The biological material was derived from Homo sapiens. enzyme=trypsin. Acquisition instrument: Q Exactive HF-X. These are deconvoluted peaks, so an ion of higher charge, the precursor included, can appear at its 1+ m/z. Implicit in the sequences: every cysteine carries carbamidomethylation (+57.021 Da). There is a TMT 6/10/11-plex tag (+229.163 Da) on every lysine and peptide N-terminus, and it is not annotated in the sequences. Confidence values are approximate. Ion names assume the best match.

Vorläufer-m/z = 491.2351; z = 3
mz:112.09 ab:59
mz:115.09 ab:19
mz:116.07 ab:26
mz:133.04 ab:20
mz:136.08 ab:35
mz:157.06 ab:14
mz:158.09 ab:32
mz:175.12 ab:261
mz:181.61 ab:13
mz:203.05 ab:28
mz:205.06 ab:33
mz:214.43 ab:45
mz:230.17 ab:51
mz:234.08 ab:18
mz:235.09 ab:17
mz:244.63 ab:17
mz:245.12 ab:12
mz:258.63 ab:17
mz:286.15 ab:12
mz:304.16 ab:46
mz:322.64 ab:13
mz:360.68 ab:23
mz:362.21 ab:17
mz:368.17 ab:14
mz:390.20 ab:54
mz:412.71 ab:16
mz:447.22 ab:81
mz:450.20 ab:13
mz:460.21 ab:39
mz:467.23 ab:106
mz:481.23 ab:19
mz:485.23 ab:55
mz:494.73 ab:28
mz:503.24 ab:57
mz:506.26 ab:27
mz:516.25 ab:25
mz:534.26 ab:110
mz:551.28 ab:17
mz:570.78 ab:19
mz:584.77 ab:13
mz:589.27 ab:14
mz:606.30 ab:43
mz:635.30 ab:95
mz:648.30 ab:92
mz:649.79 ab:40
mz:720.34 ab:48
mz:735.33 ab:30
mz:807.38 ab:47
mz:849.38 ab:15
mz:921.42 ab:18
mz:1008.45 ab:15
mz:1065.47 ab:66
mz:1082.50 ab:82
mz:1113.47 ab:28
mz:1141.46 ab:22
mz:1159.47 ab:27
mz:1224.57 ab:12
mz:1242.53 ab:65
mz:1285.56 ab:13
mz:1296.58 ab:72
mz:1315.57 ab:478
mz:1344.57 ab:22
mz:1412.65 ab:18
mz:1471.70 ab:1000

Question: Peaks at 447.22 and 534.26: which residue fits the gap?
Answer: The peaks are 87.04 apart, matching serine (S) with residue mass 87.03.

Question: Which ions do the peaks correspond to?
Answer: 175.12: y1 +R, 304.16: y2 +E, 467.23: y3 +Y, 412.71: y6^2+ +SNR, 1082.50: y9 +GSN, 390.20: b1 +C, 447.22: b2 +G, 534.26: b3 +S, 648.30: b4 +N, 735.33: b5 +S, 849.38: b6 +N, 503.24: b7^2+ +R, 584.77: b8^2+ +Y, 158.09: y1-NH3, 286.15: y2-H2O, 450.20: y3-NH3, 606.30: y4-NH3, 720.34: y5-NH3, 360.68: y5-NH3^2+, 807.38: y6-NH3, 921.42: y7-NH3, 1008.45: y8-NH3, 1065.47: y9-NH3, 516.25: b3-H2O, 494.73: b7-NH3^2+, 362.21: a1, 506.26: a3, 485.23: precursor-H2O^3+, 1471.70: precursor, 112.09: imm. R-NH3, 133.04: imm. C(cam), 136.08: imm. Y, 230.17: cleaved tag

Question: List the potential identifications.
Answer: CGSNSNRYER
Confidence in the match: 99%